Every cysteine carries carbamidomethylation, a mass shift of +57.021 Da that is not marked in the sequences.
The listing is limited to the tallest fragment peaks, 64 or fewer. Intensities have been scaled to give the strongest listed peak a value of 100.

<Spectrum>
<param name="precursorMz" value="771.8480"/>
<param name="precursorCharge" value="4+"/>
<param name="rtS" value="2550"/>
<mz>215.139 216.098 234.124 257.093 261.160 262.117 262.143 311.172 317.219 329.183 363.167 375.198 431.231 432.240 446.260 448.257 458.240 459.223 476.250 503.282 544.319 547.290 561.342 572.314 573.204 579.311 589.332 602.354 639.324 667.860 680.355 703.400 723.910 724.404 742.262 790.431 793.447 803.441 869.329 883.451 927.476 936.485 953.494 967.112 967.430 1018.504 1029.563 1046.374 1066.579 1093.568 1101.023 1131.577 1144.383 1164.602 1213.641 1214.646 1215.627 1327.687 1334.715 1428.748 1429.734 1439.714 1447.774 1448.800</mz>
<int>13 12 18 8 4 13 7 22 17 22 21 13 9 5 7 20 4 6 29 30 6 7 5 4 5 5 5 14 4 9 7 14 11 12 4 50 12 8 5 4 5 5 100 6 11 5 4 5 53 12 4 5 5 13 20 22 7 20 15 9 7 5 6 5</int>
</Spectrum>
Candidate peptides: {"WSCTDHVCDASCSALGLAHYLTFDGLK": "90%"}
PTMs: only the fixed ones
Formula: C133H198N36O43S3
Theoretical neutral mass: 3083.3576 Da
Precursor error: +1.7 ppm
Share of listed intensity explained: 31%
Backbone bonds with an ion: 12 of 26
Neutral mass: 3083.363 Da
Order taken from the database: W1-C8, D9-S11, S13-A14, G16-L17, H19-Y20, G25-K27
Labelled peaks: 317.219 is y_3 +GLK | 432.240 is y_4 +D | 579.311 is y_5 +F | 680.355 is y_6 +T | 793.447 is y_7 +L | 1093.568 is y_9 +HY | 547.290 is y_9(2+) | 1164.602 is y_10 +A | 1334.715 is y_12 +GL | 667.860 is y_12(2+) | 1447.774 is y_13 +L | 724.404 is y_13(2+) | 803.441 is y_15(2+) +SA | 883.451 is y_16(2+) +C | 1046.374 is b_8 | 953.494 is y_18-18(2+) | 329.183 is int. SALG

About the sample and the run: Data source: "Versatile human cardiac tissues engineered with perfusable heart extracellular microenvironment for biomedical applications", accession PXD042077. The sample was sourced from Sus scrofa domesticus. Digested with trypsin. Instrument: Q Exactive HF (fragmentation by HCD).